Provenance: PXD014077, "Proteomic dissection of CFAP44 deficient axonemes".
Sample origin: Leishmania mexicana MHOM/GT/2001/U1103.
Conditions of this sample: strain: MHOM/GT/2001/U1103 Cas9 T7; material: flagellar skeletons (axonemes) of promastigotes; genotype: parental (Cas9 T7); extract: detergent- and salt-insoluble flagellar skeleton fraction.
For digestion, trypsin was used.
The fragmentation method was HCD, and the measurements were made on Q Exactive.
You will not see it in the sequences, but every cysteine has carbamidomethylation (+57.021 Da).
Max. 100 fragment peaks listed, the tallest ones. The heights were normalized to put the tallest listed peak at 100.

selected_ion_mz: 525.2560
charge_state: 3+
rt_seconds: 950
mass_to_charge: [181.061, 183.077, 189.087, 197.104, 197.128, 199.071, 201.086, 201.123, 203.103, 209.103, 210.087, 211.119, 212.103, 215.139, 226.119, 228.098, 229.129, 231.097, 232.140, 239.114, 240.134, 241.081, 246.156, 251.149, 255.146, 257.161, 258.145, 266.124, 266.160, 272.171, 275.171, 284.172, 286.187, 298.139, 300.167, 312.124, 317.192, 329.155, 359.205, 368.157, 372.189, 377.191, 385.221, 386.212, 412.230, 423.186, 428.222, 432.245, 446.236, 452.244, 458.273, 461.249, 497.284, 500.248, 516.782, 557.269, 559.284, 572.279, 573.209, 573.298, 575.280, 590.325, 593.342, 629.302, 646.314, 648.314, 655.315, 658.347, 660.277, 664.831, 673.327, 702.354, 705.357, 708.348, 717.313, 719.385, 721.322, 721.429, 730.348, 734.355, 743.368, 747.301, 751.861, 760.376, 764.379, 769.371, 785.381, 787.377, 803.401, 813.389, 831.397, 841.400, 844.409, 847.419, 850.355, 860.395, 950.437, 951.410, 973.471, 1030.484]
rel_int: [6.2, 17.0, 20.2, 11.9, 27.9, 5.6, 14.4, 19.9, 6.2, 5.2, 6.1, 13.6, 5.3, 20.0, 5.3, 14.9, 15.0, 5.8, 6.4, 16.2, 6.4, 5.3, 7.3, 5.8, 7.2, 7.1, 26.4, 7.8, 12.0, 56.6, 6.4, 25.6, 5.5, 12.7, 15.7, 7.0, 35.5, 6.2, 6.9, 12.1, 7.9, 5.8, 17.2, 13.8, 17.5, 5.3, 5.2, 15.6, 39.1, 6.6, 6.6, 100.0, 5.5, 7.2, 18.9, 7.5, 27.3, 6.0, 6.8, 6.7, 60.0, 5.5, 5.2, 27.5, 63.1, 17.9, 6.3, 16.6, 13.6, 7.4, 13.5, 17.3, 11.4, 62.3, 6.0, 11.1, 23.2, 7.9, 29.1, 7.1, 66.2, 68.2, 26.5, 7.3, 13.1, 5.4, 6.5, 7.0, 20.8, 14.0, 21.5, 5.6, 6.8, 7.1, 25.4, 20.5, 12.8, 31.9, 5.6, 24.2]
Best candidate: ASSAARGETPAEEAAR - near certain
Precursor mass error: -1.9 ppm | Share of listed intensity explained: 39% | Source protein: PDZ domain-containing protein (LMXM_12_1120, E9AP12) | Location: 481-496 | Protein's organism: Leishmania mexicana | Stretches of unproven order: A5-R6, A15-R16
Ion assignments: y7 (743.368), y6 (646.314), y14(2+) (708.348), y5 (575.280), y4 (446.236), y3 (317.192), b8 (730.348), y12(2+) (629.302), y15(2+) (751.861), y10 (1030.484), b9 (831.397), a9 (803.401), a8 (702.354), y3-NH3 (300.167), y2-NH3 (229.129), b3-H2O (228.098), b9-H2O (813.389), SAAR internal (386.212), PAE internal (298.139), y7(2+) (372.189), y5-H2O (557.269), y13(2+) (664.831), y2 (246.156), b11(2+) (500.248), precursor(2+) (787.377), y8 (844.409), y9 (973.471), y4-H2O (428.222)